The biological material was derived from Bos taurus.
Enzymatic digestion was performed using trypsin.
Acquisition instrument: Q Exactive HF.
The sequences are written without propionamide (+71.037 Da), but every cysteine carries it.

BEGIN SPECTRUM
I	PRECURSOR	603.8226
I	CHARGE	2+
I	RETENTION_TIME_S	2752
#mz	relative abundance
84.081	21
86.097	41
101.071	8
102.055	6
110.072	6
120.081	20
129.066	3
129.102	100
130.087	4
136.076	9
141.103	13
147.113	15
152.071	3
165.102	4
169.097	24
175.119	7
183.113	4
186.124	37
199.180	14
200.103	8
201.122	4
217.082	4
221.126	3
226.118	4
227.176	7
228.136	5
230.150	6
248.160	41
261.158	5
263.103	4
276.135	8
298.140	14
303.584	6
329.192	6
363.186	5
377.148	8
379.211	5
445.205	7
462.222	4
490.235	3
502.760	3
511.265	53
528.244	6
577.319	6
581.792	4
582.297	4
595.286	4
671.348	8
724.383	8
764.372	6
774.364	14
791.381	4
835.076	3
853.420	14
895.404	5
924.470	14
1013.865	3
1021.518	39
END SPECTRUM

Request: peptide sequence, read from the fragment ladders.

Taking the precursor at m/z 603.8226 with its charge of 2+, we get a neutral mass of 1205.631 Da.

We read the y series from the C-terminus, starting from water plus a proton (19.018):
y1 147.113: +128.095 = K
y2 248.160: +101.047 = T
y3 363.186: +115.026 = D
y5 577.319: +214.133 = perhaps L/I + T (order unknown)
y6 724.383: +147.064 = F
y7 853.420: +129.037 = E
y8 924.470: +71.050 = A
y9 1021.518: +97.048 = P
Final y -> MH+: 185.12 = perhaps G + K (order unknown)

Partial sequence: [185.12]PAEF[214.133]DTK.

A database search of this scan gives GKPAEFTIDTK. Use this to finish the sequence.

185.12 Da is GK, whose residues add up to 185.116.
214.133 Da is TI, whose residues add up to 214.132.
Whole peptide: calculated 1205.629 Da, measured 1205.631.

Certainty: 0.99
Peak identities: 84.081 is imm(K-NH3) | 86.097 is imm(L/I) | 102.055 is imm(E) | 120.081 is imm(F) | 129.102 is y1-H2O | 130.087 is y1-NH3 | 147.113 is y1 | 169.097 is b2-NH3 | 186.124 is b2 | 217.082 is internal DT | 230.150 is y2-H2O | 248.160 is y2 | 298.140 is internal PAE | 363.186 is y3 | 445.205 is internal PAEF | 511.265 is y9(2+) | 577.319 is y5 | 724.383 is y6 | 853.420 is y7 | 924.470 is y8 | 1021.518 is y9